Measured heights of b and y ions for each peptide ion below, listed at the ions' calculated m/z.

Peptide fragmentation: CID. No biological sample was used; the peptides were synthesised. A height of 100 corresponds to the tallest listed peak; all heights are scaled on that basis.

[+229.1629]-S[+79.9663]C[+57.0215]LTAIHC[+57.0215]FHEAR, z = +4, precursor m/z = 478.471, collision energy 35
956.4155 (2) "y7"
842.3681 (5) "b5"
819.3566 (11) "y6"
771.3309 (1) "b4"
768.8381 (2) "b10(2+)"
700.3087 (5) "b9(2+)"
677.8379 (3) "y11(2+)"
670.2833 (18) "b3"
659.3260 (13) "y5"
626.7745 (2) "b8(2+)"
621.2958 (99) "y10(2+)"
579.5878 (12) "b12(3+)"
570.7720 (84) "y9(2+)"
557.1992 (23) "b2"
555.9088 (15) "b11(3+)"
546.7592 (7) "b7(2+)"
535.2534 (100) "y8(2+)"
512.2576 (15) "y4"
505.5712 (11) "y12(3+)"
452.2277 (16) "y11(3+)"
414.5330 (37) "y10(3+)"
410.1819 (20) "y6(2+)"
397.1686 (3) "b1"
380.8504 (18) "y9(3+)"
375.1987 (9) "y3"
357.1714 (12) "y8(3+)"
330.1666 (3) "y5(2+)"
273.7904 (2) "y6(3+)"
256.6324 (3) "y4(2+)"
246.1561 (10) "y2"
175.1190 (6) "y1"

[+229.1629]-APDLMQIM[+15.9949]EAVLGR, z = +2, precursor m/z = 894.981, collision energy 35
1614.8433 (6) "b13"
1557.8218 (5) "b12"
1488.7549 (60) "y13"
1444.7378 (9) "b11"
1345.6693 (6) "b10"
1276.6752 (65) "y11"
1274.6322 (10) "b9"
1163.5912 (15) "y10"
1145.5896 (5) "b8"
1032.5507 (8) "y9"
998.5542 (16) "b7"
904.4921 (5) "y8"
885.4702 (43) "b6"
791.4080 (8) "y7"
757.4116 (11) "b5"
744.8811 (18) "y13(2+)"
644.3726 (9) "y6"
626.3711 (13) "b4"
582.2992 (9) "y10(2+)"
516.7789 (4) "y9(2+)"
515.3300 (22) "y5"
513.2870 (100) "b3"
444.2929 (4) "y4"
398.2601 (1) "b2"
396.2076 (6) "y7(2+)"
345.2245 (5) "y3"
301.2073 (35) "b1"

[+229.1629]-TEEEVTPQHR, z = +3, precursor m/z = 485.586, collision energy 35
918.4617 (11) "b6"
817.4141 (36) "b5"
737.4053 (4) "y6"
718.3456 (52) "b4"
640.8196 (9) "b9(2+)"
638.3369 (30) "y5"
589.3031 (14) "b3"
537.2892 (100) "y4"
498.2489 (2) "y8(2+)"
460.2605 (42) "b2"
440.2365 (10) "y3"
433.7276 (7) "y7(2+)"
369.2063 (13) "y6(2+)"
331.2179 (2) "b1"
319.6721 (19) "y5(2+)"
312.1779 (11) "y2"
269.1483 (43) "y4(2+)"
175.1190 (4) "y1"
156.5926 (9) "y2(2+)"

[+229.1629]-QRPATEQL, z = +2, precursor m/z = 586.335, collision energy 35
1040.5686 (2) "b7"
912.5101 (8) "b6"
814.4418 (7) "y7"
783.4675 (2) "b5"
682.4198 (3) "b4"
658.3406 (11) "y6"
561.2878 (2) "y5"
520.7880 (100) "b7(2+)"
514.3299 (15) "b2"
490.2508 (7) "y4"
456.7587 (73) "b6(2+)"
392.2374 (6) "b5(2+)"
358.2288 (6) "b1"
341.7135 (3) "b4(2+)"
260.1605 (4) "y2"

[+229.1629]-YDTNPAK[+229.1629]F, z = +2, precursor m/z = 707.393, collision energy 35
1021.5516 (19) "y7"
906.5247 (56) "y6"
891.4410 (11) "b6"
820.4039 (4) "b5"
805.4769 (13) "y5"
723.3511 (33) "b4"
691.4340 (56) "y4"
624.8531 (100) "b7(2+)"
609.3082 (14) "b3"
594.3813 (8) "y3"
523.3442 (16) "y2"
508.2605 (72) "b2"
393.2336 (12) "b1"

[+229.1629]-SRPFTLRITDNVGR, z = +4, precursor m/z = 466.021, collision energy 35
774.4105 (6) "y7"
765.9331 (5) "b11(2+)"
708.9117 (1) "b10(2+)"
694.8859 (37) "y12(2+)"
661.3264 (8) "y6"
651.3982 (3) "b9(2+)"
646.3595 (16) "y11(2+)"
600.8744 (3) "b8(2+)"
572.8253 (28) "y10(2+)"
570.3561 (36) "b3"
562.9878 (56) "b13(3+)"
560.2787 (12) "y5"
544.3323 (15) "b7(2+)"
522.3015 (15) "y9(2+)"
515.6267 (2) "y13(3+)"
510.9579 (37) "b11(3+)"
473.3033 (100) "b2"
445.2518 (67) "y4"
434.6012 (13) "b9(3+)"
431.2421 (10) "y11(3+)"
409.7397 (6) "b5(2+)"
400.9187 (2) "b8(3+)"
387.7089 (6) "y7(2+)"
363.2240 (20) "b7(3+)"
359.2159 (2) "b4(2+)"
348.5367 (1) "y9(3+)"
331.2088 (10) "y3"
317.2022 (3) "b1"
285.6817 (1) "b3(2+)"
237.1553 (24) "b2(2+)"
232.1404 (10) "y2"
223.1295 (4) "y4(2+)"
175.1190 (6) "y1"

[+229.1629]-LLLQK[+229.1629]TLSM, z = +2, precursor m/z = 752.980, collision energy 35
1162.7067 (29) "y8"
1054.7389 (3) "b5"
1049.6227 (32) "y7"
936.5386 (24) "y6"
808.4800 (17) "y5"
697.4810 (30) "b4"
678.4550 (83) "b8(2+)"
634.9390 (100) "b7(2+)"
578.3969 (70) "b6(2+)"
569.4224 (30) "b3"
527.8730 (27) "b5(2+)"
456.3383 (28) "b2"
343.2543 (26) "b1"